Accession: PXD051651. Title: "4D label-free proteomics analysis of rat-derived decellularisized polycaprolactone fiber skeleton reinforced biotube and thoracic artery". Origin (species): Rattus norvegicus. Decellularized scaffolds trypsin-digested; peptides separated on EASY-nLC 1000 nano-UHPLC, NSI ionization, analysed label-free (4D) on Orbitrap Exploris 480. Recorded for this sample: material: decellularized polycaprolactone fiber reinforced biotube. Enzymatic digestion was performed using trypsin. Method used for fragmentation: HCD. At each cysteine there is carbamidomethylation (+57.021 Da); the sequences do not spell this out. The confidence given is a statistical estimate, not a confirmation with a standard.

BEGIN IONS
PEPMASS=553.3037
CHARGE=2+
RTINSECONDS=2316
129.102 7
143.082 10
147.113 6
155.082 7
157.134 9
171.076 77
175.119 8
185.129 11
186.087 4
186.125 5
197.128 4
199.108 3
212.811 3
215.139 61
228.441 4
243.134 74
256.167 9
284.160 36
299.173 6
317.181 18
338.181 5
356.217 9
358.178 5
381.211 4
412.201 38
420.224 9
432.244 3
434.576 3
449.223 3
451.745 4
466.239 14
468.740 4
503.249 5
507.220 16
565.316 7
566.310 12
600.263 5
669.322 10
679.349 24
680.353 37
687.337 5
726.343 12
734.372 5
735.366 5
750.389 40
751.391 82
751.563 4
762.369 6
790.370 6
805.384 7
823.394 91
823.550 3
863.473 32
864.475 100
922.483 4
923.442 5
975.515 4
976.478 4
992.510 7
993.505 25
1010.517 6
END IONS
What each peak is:
m/z 175.119: y1+
m/z 338.181: y2+
m/z 466.239: y3+
m/z 565.316: y4+
m/z 679.349: y5+
m/z 750.389: y6+
m/z 863.473: y7+
m/z 432.244: y7++
m/z 992.510: y8+
m/z 243.134: b2+
m/z 356.217: b3+
m/z 449.223: y3-NH3+
m/z 751.391: b7-NH3+
m/z 215.139: a2+
m/z 299.173: internal IAN
Likeliest peptide: LEIANVQYR (near certain)
Mods: none
Elemental formula: C49H80N14O15
Share of listed intensity explained: 36%
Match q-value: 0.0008
Measured neutral mass: 1104.593 Da
Residues the ladder does not order: none